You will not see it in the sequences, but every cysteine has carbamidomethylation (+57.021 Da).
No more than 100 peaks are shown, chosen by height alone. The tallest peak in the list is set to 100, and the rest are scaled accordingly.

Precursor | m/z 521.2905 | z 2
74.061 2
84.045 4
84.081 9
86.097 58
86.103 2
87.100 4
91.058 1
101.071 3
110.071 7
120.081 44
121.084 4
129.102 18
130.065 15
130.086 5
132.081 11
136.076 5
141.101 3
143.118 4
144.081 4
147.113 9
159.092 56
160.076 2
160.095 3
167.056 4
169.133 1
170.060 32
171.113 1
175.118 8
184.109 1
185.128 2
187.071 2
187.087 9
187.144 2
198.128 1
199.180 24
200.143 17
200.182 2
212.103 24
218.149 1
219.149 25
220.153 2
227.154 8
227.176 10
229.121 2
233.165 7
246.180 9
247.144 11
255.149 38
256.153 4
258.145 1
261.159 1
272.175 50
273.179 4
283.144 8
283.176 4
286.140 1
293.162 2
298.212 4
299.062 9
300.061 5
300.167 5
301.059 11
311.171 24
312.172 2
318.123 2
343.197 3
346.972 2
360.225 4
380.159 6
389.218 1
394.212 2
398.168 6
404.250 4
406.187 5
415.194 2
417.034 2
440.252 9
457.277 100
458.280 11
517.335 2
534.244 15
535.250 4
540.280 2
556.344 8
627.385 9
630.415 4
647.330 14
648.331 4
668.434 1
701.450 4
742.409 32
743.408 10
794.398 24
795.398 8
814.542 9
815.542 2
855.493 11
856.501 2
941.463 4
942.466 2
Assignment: WLDAVPNVK
Estimated probability: 0.99
Theoretical neutral mass: 1040.5655 Da
Mass error: +0.9 ppm
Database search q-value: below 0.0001
Protein match: Uncharacterized protein (DPMN_124367, A0A9D4GVG5)
Residues: 488-496
Taxon: Dreissena polymorpha
Neutral mass: 1040.566 Da
Stretches of unproven order: none
Fragment assignments: imm(K-NH3) 84.081; imm(L/I) 86.097; imm(L/I) M+1 87.100; y1-H2O+ 129.102; y1-NH3+ 130.086; y1+ 147.113; imm(W) 159.092; imm(W) M+1 160.095; y2+ 246.180; a2+ 272.175; a2+ M+1 273.179; internal-DAV 286.140; b2+ 300.167; internal-VPN 311.171; internal-VPN M+1 312.172; y3-NH3+ 343.197; y3+ 360.225; b3+ 415.194; y4-NH3+ 440.252; y4+ 457.277; y4+ M+1 458.280; y5+ 556.344; y6+ 627.385; y7+ 742.409; y7+ M+1 743.408; y8+ 855.493; y8+ M+1 856.501

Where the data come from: Taxonomy: Dreissena polymorpha. Digestion protease: trypsin. What were the spectra measured on? Q Exactive.